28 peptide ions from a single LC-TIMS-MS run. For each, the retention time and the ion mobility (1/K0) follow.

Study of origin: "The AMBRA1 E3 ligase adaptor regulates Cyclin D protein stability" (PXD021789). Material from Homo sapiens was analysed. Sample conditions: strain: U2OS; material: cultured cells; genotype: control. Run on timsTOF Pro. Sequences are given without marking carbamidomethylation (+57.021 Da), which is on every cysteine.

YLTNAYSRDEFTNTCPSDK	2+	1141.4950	14.8	1.225
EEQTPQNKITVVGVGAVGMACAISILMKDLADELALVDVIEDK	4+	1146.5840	47.1	1.122
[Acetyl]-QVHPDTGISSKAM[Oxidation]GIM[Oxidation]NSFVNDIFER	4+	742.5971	34.4	0.867
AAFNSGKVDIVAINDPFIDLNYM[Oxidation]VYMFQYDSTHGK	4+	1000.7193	40.5	1.072
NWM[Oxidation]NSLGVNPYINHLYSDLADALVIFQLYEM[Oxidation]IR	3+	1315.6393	47.0	1.187
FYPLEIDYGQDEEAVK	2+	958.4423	24.3	1.150
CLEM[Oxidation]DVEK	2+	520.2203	6.1	0.888
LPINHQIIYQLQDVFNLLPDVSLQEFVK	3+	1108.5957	44.6	1.142
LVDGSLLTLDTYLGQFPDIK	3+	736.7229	37.0	0.965
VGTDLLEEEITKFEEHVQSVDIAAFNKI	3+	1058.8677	39.4	1.131
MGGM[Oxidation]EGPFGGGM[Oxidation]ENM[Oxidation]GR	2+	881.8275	12.8	1.065
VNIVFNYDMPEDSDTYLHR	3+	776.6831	24.6	0.988
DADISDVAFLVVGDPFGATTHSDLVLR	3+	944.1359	37.7	1.039
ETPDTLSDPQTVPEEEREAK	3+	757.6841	13.0	0.978
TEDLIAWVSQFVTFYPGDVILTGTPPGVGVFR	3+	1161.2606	47.0	1.128
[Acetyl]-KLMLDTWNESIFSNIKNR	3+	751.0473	39.6	0.987
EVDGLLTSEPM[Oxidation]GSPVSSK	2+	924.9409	17.8	1.109
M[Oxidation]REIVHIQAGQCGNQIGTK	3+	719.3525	11.5	0.932
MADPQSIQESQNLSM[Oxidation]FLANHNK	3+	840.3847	22.5	1.046
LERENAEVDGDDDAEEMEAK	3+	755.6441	10.5	0.917
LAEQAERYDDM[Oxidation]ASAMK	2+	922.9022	10.7	1.155
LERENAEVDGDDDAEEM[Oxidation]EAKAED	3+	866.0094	9.3	0.948
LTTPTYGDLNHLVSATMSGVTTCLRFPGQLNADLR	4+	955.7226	36.8	1.010
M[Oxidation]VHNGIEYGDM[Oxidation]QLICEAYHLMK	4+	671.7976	27.1	0.919
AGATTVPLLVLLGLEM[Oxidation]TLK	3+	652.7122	45.1	0.953
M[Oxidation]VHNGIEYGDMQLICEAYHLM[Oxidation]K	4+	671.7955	25.1	0.904
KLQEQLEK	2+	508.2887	3.0	0.866
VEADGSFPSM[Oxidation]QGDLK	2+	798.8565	13.1	1.049